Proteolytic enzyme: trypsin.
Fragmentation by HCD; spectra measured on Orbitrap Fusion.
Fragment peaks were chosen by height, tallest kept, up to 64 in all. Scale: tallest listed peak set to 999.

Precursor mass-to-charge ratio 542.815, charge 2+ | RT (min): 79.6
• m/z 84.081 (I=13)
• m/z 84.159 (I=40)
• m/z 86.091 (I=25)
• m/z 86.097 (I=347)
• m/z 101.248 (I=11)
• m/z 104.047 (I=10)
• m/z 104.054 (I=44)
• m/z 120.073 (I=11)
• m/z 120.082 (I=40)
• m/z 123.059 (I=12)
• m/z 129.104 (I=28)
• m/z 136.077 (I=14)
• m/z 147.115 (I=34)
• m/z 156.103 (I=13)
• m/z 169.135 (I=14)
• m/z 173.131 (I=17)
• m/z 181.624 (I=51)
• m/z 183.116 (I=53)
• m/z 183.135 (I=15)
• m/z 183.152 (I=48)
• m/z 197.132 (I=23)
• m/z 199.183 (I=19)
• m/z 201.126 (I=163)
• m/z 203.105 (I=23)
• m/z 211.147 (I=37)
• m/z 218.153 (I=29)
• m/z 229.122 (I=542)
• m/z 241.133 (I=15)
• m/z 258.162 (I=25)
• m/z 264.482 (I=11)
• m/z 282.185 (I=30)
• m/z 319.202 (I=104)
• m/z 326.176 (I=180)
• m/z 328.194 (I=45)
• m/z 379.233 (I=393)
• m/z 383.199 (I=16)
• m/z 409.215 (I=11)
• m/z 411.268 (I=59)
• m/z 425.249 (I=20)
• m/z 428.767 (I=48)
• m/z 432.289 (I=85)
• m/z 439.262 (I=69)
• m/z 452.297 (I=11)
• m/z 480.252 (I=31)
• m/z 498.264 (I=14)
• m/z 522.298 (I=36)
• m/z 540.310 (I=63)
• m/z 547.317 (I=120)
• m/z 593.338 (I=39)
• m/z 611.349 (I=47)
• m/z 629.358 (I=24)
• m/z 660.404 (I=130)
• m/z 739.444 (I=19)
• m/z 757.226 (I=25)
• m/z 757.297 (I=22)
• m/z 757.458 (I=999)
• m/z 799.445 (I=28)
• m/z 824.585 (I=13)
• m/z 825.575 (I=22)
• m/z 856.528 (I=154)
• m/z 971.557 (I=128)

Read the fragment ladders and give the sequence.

The uncharged mass of the precursor at m/z 542.815 (2+) is 1083.615 Da.

y series (read from the C-terminus; start 19.018, water plus a proton):
y1 147.115: +128.097 = K
y2 218.153: +71.038 = A
y3 319.202: +101.049 = T
y4 432.289: +113.087 = L/I
y5 547.317: +115.028 = D
y6 660.404: +113.087 = L/I
y7 757.458: +97.054 = P
y8 856.528: +99.070 = V
y9 971.557: +115.029 = D
Step from the final y ion to the whole peptide (MH+): 113.07 = L/I

Stepping through the b ions from the N-terminus, beginning from a proton (1.007):
b2 229.122: +228.115 = a gap that could be D + L/I, or E + V
b3 328.194: +99.072 = V
b4 425.249: +97.055 = P

Matched peptide: IDVPLDITAK. Calculated mass: 1083.618 Da. Telling L from I takes more than these masses.

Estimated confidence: secure, 99%
Fragment assignments: imm K-17 (84.081), imm L/I (86.097), y1-18 (129.104), y1 (147.115), VP-28 internal (169.135), PL-28 internal (183.152), VP internal (197.132), a2 (201.126), PL internal (211.147), y2 (218.153), b2 (229.122), y3 (319.202), PLD internal (326.176), b3 (328.194), y7(2+) (379.233), b4 (425.249), y8(2+) (428.767), y4 (432.289), PLDI internal (439.262), PLDIT internal (540.310), y5 (547.317), PLDITA internal (611.349), y6 (660.404), y7-18 (739.444), y7 (757.458), y8 (856.528), y9 (971.557)